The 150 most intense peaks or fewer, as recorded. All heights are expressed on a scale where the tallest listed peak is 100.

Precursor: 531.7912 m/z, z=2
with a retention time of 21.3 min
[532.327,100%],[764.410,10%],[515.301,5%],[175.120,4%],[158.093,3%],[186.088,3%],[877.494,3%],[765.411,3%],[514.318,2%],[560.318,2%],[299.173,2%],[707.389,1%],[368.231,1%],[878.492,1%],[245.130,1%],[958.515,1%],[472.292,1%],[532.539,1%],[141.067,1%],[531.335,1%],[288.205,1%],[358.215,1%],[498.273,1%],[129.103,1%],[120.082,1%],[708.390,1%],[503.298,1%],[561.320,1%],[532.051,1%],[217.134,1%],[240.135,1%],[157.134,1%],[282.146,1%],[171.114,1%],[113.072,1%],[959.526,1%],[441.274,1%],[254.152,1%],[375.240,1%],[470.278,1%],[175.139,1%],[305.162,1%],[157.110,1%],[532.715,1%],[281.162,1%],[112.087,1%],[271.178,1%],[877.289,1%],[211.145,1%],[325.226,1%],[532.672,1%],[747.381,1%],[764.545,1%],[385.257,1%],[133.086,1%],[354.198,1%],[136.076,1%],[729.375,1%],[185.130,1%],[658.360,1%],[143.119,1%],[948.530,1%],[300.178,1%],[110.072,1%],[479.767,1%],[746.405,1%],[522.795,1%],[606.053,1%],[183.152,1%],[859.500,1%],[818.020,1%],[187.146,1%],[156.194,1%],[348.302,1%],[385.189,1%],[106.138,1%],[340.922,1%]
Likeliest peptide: NAIGFGSQIR (secure)
Molecular formula: C46H75N15O14
Theoretical neutral mass: 1061.5618 Da
Bond coverage: 8 of 9
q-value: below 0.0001
Source protein: Peptide chain release factor 2 (prfB, A0A4P6HL41)
Protein positions: 311-320
Observed mass: 1061.568 Da
Residues the ladder does not order: S7-Q8
Assignments:
112.087: imm. R-NH3
120.082: imm. F
143.119: internal-IG-CO
157.110: y_1-H2O
157.134: internal-AI-CO
158.093: a_2
171.114: internal-IG
175.120: y_1
185.130: internal-AI
186.088: b_2
271.178: a_3
281.162: b_3-H2O
282.146: b_3-NH3
288.205: y_2
299.173: b_3
300.178: b_3 iso1
354.198: y_6²⁺
503.298: y_4
560.318: y_5
561.320: y_5 iso1
707.389: y_6
708.390: y_6 iso1
746.405: y_7-H2O
747.381: y_7-NH3
764.410: y_7
765.411: y_7 iso1
877.494: y_8
878.492: y_8 iso1
948.530: y_9

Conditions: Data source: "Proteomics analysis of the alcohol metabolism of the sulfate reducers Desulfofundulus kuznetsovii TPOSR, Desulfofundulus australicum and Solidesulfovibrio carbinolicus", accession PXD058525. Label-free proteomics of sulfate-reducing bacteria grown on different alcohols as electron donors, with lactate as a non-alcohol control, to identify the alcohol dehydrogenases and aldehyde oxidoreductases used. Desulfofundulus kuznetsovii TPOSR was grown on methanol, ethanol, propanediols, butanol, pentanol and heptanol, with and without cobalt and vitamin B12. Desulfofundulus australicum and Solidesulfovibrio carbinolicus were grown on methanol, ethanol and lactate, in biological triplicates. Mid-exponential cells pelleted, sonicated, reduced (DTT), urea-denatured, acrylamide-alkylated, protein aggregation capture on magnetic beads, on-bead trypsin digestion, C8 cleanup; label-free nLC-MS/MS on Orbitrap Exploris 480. The sample: material: cells; genotype: wild type; treatment: electron donor: ethanol; dose: 20 mM; medium: sulfate basal medium with cobalt and vitamin B12; time: mid-exponential phase. Enzyme used for proteolysis: trypsin. Instrument used: Orbitrap Exploris 480. Fragmentation used: HCD.